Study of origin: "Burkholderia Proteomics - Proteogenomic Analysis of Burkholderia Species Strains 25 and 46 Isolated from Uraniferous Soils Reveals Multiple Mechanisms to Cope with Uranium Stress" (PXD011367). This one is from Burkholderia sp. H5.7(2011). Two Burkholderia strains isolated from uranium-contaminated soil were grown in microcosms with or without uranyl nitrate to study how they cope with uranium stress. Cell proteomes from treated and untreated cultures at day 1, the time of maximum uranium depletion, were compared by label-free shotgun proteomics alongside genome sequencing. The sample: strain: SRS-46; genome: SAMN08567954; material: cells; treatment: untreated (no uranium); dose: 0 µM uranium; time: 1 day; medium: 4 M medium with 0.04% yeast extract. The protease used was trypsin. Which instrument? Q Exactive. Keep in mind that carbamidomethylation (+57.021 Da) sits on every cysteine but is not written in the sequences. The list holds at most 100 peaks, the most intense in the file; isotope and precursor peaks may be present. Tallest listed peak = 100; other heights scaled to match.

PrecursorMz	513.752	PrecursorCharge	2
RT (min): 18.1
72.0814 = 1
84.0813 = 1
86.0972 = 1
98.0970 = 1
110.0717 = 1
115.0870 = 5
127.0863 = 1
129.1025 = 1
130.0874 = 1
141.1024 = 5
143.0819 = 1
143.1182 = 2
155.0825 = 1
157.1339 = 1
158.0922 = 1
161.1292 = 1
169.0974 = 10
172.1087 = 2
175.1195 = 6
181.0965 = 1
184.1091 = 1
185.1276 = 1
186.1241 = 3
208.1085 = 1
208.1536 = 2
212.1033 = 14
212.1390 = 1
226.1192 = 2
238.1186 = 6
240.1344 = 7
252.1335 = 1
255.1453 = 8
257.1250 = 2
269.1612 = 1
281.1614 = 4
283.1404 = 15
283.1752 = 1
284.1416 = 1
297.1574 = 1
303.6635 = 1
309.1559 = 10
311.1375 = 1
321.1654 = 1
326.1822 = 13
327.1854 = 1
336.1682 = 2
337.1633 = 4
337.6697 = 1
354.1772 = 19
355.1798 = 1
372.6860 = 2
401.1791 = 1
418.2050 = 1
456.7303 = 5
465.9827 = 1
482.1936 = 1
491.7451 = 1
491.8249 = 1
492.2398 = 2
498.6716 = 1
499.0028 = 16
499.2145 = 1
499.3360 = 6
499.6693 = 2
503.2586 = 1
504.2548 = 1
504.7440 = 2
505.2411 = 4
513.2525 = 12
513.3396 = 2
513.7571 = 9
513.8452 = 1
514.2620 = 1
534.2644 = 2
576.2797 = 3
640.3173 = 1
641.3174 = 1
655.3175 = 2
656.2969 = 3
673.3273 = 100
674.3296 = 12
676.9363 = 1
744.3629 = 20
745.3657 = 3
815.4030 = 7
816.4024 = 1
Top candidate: GGPAAPSANER
P(correct): 0.99
Calculated mass: 1025.4890 Da | Cleavages seen: 7 of 10 | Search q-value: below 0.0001 | Protein match: DUF4136 domain-containing protein (VL15_26910, A0A0J5WK52) | Residues: 208-218
Fragment ions: 115.09 -> int. AA-CO, 127.09 -> int. GP-CO, 141.10 -> int. PA-CO, 143.08 -> int. AA, 155.08 -> int. GP, 158.09 -> y1-NH3, 169.10 -> int. PA, 175.12 -> y1, 184.11 -> a3, 212.10 -> b3, 226.12 -> int. GPA, 240.13 -> int. PAA, 255.15 -> a4, 283.14 -> b4, 284.14 -> b4 M+1, 297.16 -> int. GPAA, 326.18 -> a5, 327.19 -> a5 M+1, 336.17 -> b5-H2O, 337.16 -> y6^2, 354.18 -> b5, 355.18 -> b5 M+1, 372.69 -> y7^2, 401.18 -> y3-NH3, 418.21 -> y3, 456.73 -> y9^2, 499.21 -> int. PSANE, 504.74 -> prec-H2O^2, 505.24 -> prec-NH3^2, 576.28 -> y5, 655.32 -> y6-H2O, 656.30 -> y6-NH3, 673.33 -> y6, 674.33 -> y6 M+1, 744.36 -> y7, 745.37 -> y7 M+1, 815.40 -> y8, 816.40 -> y8 M+1